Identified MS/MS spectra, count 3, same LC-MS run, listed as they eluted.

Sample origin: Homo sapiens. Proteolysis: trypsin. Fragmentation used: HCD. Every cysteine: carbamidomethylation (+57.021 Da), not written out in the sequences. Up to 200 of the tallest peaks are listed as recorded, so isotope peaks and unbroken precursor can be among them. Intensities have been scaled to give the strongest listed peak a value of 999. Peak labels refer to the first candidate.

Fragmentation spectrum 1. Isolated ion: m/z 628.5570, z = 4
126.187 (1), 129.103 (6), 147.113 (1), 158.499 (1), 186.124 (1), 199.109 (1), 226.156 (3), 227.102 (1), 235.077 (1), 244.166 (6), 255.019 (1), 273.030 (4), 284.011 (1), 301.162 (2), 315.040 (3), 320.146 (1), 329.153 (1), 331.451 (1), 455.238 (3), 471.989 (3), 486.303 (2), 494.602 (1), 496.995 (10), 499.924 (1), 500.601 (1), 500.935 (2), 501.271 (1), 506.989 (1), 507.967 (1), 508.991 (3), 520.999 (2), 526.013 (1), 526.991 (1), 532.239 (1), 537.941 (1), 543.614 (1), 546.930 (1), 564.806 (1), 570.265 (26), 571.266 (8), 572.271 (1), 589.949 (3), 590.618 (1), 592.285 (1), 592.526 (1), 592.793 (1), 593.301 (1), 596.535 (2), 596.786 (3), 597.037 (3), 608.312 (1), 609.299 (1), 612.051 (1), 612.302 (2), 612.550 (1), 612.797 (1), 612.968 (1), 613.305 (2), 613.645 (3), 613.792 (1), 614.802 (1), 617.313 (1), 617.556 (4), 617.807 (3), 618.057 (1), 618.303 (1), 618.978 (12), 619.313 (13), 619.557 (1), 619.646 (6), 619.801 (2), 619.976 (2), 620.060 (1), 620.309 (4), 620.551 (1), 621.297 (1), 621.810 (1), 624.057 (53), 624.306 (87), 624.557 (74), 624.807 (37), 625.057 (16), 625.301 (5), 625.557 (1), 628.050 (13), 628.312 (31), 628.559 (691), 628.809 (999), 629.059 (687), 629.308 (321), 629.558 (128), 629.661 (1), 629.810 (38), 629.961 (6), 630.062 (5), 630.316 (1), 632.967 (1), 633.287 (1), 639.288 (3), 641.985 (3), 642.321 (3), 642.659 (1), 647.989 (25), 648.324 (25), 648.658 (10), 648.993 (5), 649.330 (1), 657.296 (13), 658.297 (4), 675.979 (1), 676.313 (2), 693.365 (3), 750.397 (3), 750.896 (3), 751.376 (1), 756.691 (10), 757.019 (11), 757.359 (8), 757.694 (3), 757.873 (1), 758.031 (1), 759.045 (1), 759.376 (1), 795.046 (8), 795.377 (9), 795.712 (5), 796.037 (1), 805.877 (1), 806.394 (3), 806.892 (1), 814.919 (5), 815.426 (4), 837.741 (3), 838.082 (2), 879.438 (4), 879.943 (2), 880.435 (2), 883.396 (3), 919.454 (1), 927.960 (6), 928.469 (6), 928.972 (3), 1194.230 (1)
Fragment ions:
y1-H2O: 129.103
y1: 147.113
int(GK): 186.124
int(PE-CO): 199.109
y2-H2O: 226.156
int(PE): 227.102
y2: 244.166
b3: 301.162
b7-H2O++: 320.146
b7++: 329.153
b5: 455.238
y5: 486.303
y13+++: 500.601
y14+++: 543.614
b15+++: 546.930
y10++: 564.806
b6: 570.265
b6 13C: 571.266
b6 13C2: 572.271
b16+++: 589.949
y16+++: 618.978
y16+++ 13C: 619.313
y16+++ 13C2: 619.646
y16+++ 13C3: 619.976
parent-H2O++++: 624.057
parent-NH3++++: 624.306
parent-NH3++++ 13C: 624.557
parent-NH3++++ 13C2: 624.807
parent-NH3++++ 13C3: 625.057
parent++++: 628.559
parent++++ 13C: 628.809
parent++++ 13C2: 629.059
parent++++ 13C3: 629.308
b17+++: 632.967
b7-H2O: 639.288
y17+++: 647.989
y17+++ 13C: 648.324
y17+++ 13C2: 648.658
y17+++ 13C3: 648.993
b7: 657.296
b7 13C: 658.297
b18+++: 675.979
y13++: 750.397
y13++ 13C: 750.896
b21+++: 756.691
b21+++ 13C: 757.019
b21+++ 13C2: 757.359
b21+++ 13C3: 757.694
y14++: 814.919
y14++ 13C: 815.426
parent+++: 837.741
parent+++ 13C: 838.082
y15++: 879.438
y15++ 13C: 879.943
b9: 883.396
y16-NH3++: 919.454
y16++: 927.960
y16++ 13C: 928.469
y16++ 13C2: 928.972
Top candidate: RGSPGDSPEENKERVEEEGGKPK (0.99)
Modifications: none | Theoretical neutral mass: 2510.1997 Da | Share of listed intensity explained: 90% | From protein: Myosin light chain kinase 3 (MYLK3, Q32MK0) | Residues: 150-172

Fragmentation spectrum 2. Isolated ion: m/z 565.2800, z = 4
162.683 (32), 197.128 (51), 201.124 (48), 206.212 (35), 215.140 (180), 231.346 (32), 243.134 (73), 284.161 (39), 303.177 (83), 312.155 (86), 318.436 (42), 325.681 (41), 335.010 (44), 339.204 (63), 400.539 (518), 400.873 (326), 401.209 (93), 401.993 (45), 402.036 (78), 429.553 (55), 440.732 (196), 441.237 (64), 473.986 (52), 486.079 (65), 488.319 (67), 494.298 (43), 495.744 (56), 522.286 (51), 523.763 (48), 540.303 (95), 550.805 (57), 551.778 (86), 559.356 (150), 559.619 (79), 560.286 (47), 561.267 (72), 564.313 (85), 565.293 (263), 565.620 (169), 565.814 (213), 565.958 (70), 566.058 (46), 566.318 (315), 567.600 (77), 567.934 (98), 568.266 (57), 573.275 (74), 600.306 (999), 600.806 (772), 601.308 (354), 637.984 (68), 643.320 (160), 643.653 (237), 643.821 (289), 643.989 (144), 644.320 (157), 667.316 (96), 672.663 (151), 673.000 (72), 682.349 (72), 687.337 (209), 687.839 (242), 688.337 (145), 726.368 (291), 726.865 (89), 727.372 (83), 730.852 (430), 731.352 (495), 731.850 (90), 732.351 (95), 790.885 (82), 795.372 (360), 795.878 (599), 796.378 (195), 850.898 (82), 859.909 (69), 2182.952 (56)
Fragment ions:
int(LS): 201.124
a2: 215.140
b2: 243.134
y2: 303.177
b3-H2O: 312.155
int(PLQ): 339.204
y11+++: 400.539
y11+++ 13C: 400.873
y11+++ 13C2: 401.209
y12+++: 429.553
b5-H2O: 522.286
b5: 540.303
y10++: 551.778
y4: 561.267
y16+++: 573.275
y11++: 600.306
y11++ 13C: 600.806
y11++ 13C2: 601.308
y18+++: 643.320
y18+++ 13C: 643.653
y12++: 643.821
y18+++ 13C2: 643.989
y18+++ 13C3: 644.320
y13++: 687.337
y13++ 13C: 687.839
y13++ 13C2: 688.337
y14++: 730.852
y14++ 13C: 731.352
y14++ 13C2: 731.850
y14++ 13C3: 732.351
y15++: 795.372
y15++ 13C: 795.878
y15++ 13C2: 796.378
y16-NH3++: 850.898
Top candidate: ELSPLQESSSPGGVKAEEEQR at M+1 (0.90)
Modifications: none | Theoretical neutral mass: 2256.0870 Da | Share of listed intensity explained: 67% | From protein: Myosin light chain kinase 3 (MYLK3, Q32MK0) | Residues: 399-419

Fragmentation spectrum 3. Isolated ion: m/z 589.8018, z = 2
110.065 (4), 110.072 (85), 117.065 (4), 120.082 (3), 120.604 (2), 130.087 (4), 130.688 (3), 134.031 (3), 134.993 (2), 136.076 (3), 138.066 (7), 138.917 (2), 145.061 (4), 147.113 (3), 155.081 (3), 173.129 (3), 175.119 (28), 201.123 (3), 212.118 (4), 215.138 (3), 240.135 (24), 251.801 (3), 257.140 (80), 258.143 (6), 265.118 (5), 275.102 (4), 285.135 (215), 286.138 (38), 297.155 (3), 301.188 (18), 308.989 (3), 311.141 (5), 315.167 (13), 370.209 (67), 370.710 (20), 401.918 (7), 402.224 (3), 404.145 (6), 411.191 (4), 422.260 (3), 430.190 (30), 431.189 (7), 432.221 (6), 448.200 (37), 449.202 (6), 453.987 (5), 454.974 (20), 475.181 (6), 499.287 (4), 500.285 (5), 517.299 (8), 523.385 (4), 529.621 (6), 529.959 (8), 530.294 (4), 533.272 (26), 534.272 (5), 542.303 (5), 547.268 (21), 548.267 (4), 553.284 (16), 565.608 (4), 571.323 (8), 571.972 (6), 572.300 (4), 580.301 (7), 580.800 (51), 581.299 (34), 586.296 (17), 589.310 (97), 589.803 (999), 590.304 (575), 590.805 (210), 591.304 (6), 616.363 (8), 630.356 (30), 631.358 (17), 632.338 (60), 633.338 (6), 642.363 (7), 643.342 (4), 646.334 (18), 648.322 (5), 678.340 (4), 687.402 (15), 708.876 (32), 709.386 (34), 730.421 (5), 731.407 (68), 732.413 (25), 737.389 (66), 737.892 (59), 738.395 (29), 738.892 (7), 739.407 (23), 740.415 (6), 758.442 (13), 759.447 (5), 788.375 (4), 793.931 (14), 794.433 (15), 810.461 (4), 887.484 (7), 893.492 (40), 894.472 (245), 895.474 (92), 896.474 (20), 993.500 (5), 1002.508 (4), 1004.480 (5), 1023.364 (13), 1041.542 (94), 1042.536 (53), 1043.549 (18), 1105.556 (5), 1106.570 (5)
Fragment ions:
imm H: 110.072
imm F: 120.082
imm Y: 136.076
int(VT-CO): 173.129
y1: 175.119
int(VT): 201.123
a2: 257.140
a2 13C: 258.143
b2: 285.135
b2 13C: 286.138
int(FY): 311.141
b3-H2O: 430.190
b3-H2O 13C: 431.189
y4: 432.221
b3: 448.200
b3 13C: 449.202
y5: 533.272
y5 13C: 534.272
b4: 547.268
b4 13C: 548.267
parent-H2O++: 580.800
parent-H2O++ 13C: 581.299
parent++: 589.803
parent++ 13C: 590.304
parent++ 13C2: 590.805
parent++ 13C3: 591.304
y6: 632.338
y6 13C: 633.338
b5: 646.334
y7: 731.407
y7 13C: 732.413
y8: 894.472
y8 13C: 895.474
y8 13C2: 896.474
b9: 1004.480
y9: 1041.542
Top candidate: HFYVVTAAN[+0.9840]R (0.99)
Modifications: deamidation on N9 | Theoretical neutral mass: 1177.5880 Da | Share of listed intensity explained: 75% | From protein: Myosin light chain kinase 3 (MYLK3, Q32MK0) | Residues: 802-811